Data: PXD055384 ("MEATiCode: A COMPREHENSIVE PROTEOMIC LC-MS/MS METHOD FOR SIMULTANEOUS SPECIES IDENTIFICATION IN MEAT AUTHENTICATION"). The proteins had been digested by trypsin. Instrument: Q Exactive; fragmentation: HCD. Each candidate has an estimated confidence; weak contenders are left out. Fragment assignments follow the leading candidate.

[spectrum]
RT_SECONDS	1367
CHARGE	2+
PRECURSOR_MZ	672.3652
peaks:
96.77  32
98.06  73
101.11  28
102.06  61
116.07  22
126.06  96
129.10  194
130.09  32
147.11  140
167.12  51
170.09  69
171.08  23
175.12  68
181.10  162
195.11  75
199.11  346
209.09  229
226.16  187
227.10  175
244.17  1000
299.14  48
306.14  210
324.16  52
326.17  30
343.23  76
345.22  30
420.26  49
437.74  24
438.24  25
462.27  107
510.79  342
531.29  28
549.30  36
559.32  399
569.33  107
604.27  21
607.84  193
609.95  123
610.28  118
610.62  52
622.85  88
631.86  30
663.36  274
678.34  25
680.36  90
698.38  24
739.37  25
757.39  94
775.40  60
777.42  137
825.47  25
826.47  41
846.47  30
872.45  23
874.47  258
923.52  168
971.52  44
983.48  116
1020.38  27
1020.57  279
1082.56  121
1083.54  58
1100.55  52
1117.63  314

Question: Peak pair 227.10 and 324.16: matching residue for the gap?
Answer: Difference 97.06, in line with proline (P) (residue mass 97.05).

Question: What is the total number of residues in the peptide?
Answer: 12 amino acid residues.

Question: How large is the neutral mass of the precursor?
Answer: 1342.716 Da, where the mass equals 2 times (m/z − 1.00728).

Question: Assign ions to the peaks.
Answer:
* 147.11 = y(1)+ +K
* 244.17 = y(2)+ +P
* 343.23 = y(3)+ +V
* 569.33 = y(5)+ +PE
* 698.38 = y(6)+ +E
* 826.47 = y(7)+ +K
* 923.52 = y(8)+ +P
* 462.27 = y(8)++
* 1020.57 = y(9)+ +P
* 510.79 = y(9)++
* 1117.63 = y(10)+ +P
* 559.32 = y(10)++
* 607.84 = y(11)++ +P
* 227.10 = b(2)+ +EP
* 324.16 = b(3)+ +P
* 775.40 = b(7)+
* 872.45 = b(8)+ +P
* 1100.55 = b(10)+ +EV
* 129.10 = y(1)-H2O+
* 130.09 = y(1)-NH3+
* 226.16 = y(2)-H2O+
* 680.36 = y(6)-H2O+
* 209.09 = b(2)-H2O+
* 306.14 = b(3)-H2O+
* 757.39 = b(7)-H2O+
* 983.48 = b(9)-H2O+
* 1082.56 = b(10)-H2O+
* 1083.54 = b(10)-NH3+
* 102.06 = a(1)+
* 199.11 = a(2)+
* 663.36 = prec-H2O++
* 167.12 = int. PP-CO
* 195.11 = int. PP
* 326.17 = int. PEV
* 420.26 = int. PPPK
* 549.30 = int. PPPKE
* 678.34 = int. PPKEPE
* 101.11 = imm(K)

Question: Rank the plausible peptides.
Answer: EPPPPKEPEVPK
How sure: 0.99
Alternative assignments: none

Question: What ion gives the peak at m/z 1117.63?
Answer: For m/z 1117.63, the assignment is y(10)+: the last 10 residues (PPPKEPEVPK), charge 1+.

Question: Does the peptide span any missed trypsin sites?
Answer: Yes, 1; the enzyme did not cut after K6.